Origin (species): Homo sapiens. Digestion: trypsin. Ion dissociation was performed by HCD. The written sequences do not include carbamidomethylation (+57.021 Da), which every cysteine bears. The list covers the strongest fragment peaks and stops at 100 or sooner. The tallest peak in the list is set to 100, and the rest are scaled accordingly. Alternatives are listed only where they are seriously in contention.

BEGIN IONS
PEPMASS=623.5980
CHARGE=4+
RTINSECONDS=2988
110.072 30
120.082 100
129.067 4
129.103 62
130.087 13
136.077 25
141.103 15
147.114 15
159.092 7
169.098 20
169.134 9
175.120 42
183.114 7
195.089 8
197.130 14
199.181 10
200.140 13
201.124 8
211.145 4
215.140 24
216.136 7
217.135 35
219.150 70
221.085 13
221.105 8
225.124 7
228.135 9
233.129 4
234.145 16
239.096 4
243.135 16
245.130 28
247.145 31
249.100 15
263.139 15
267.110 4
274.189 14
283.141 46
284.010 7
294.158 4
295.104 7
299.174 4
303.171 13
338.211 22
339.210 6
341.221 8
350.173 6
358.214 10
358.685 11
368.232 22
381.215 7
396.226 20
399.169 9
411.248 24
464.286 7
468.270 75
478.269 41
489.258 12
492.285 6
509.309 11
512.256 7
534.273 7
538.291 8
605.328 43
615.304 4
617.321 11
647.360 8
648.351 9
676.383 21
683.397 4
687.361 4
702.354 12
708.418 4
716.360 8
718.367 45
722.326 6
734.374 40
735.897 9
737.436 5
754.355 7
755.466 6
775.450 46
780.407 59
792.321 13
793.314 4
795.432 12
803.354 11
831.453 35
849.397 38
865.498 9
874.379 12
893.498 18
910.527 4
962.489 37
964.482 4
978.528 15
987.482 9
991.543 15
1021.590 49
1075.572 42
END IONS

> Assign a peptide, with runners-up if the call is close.
- FVVYRDLKPANILLDEHGHVR (confidence 0.99)

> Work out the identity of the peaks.
y1 175.120
y2 274.189
y3 411.248
y4 468.270
y5 605.328
y5++ 303.171
y6 734.374
y7 849.397
y8 962.489
y9 1075.572
y9++ 538.291
y13++ 735.897
b2 247.145
b6 780.407
b7 893.498
b8 1021.590
y6-H2O 716.360
y6-H2O++ 358.685
b5-NH3 648.351
a2 219.150
a7 865.498
int(PA-CO) 141.103
int(PA) 169.098
int(HG) 195.089
int(NI-CO) 200.140
int(NI) 228.135
int(EH-H2O) 249.100
int(VY) 263.139
int(EH) 267.110
int(PAN) 283.141
int(GHV) 294.158
int(ANI) 299.174
int(NIL) 341.221
int(PANI) 396.226
int(PANIL) 509.309
int(VYRD) 534.273
immonium H 110.072
immonium F 120.082
immonium Y 136.077

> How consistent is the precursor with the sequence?
m/z calculated: 623.5947. Resulting error: +5.3 ppm.

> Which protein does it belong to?
Beta-adrenergic receptor kinase 1 (GRK2, P25098), residues 312 to 332.

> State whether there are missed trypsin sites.
Missed after R5; count 1.